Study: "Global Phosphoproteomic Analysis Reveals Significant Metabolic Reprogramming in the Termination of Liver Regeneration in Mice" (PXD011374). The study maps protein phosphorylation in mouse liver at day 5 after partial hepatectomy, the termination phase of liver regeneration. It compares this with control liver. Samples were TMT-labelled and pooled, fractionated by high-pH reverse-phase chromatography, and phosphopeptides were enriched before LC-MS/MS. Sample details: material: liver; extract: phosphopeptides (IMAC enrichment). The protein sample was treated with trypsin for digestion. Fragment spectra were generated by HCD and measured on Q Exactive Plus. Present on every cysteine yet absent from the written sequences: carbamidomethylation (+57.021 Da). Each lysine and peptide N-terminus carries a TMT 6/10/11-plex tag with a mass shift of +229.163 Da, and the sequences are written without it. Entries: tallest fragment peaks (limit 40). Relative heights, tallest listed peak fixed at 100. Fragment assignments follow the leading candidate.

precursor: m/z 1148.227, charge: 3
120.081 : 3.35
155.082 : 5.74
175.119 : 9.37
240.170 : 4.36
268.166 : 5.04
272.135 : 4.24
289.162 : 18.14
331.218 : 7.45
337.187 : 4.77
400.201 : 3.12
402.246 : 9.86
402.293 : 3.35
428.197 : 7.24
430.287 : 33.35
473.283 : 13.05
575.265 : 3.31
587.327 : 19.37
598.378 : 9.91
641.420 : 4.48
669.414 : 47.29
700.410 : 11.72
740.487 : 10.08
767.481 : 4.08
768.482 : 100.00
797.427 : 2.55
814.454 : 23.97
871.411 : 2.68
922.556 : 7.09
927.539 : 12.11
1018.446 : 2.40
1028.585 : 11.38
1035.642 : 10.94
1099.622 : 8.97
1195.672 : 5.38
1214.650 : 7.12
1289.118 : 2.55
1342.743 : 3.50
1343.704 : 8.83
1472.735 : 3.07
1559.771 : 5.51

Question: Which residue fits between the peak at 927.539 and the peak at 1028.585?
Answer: Taking the difference yields 101.046, in agreement with threonine (T), residue mass 101.048.

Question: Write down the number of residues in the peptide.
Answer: Residues: 30.

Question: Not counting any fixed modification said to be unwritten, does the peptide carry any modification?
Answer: Yes, namely phosphorylation on S13 and oxidation on M16.

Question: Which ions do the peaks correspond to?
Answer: 768.482 b(6) | 669.414 b(5) | 430.287 b(2) | 814.454 y(7) | 587.327 y(5) | 289.162 y(2) | 473.283 y(4) | 927.539 y(8) | 700.410 y(6) | 1028.585 y(9) | 1035.642 b(9) | 740.487 a(6) | 598.378 b(4) | 402.246 y(3) | 175.119 y(1) | 1099.622 y(10) | 1343.704 y(12) | 331.218 b(1) | 428.197 internal PGIC | 1214.650 y(11) | 922.556 b(8) | 155.082 internal PG | 1559.771 y(14) | 1195.672 b(10) | 268.166 internal VPA | 641.420 a(5) | 272.135 y(2)-NH3 | 1342.743 b(11) | 402.293 a(2) | 120.081 imm F | 575.265 internal PGICF | 1472.735 y(13) | 797.427 y(7)-NH3 | 1289.118 y(24)-H3PO4²⁺

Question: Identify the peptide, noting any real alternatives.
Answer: TVPAAVPGICFLS(ph)GGM(ox)SEEDATLNLNAINR
Chance of being right: 90%
Alternatives: TVPAAVPGICFLSGGM(ox)S(ph)EEDATLNLNAINR, probability 5%

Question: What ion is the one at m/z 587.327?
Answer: Assignment for m/z 587.327: y(5), i.e. the last 5 residues (NAINR), charge 1+.

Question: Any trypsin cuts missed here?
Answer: There are none.

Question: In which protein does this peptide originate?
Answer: Fructose-bisphosphate aldolase B (Aldob, Q91Y97), residues 260 to 289.

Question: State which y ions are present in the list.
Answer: y1, y2, y3, y4, y5, y6, y7, y8, y9, y10, y11, y12, y13 and y14.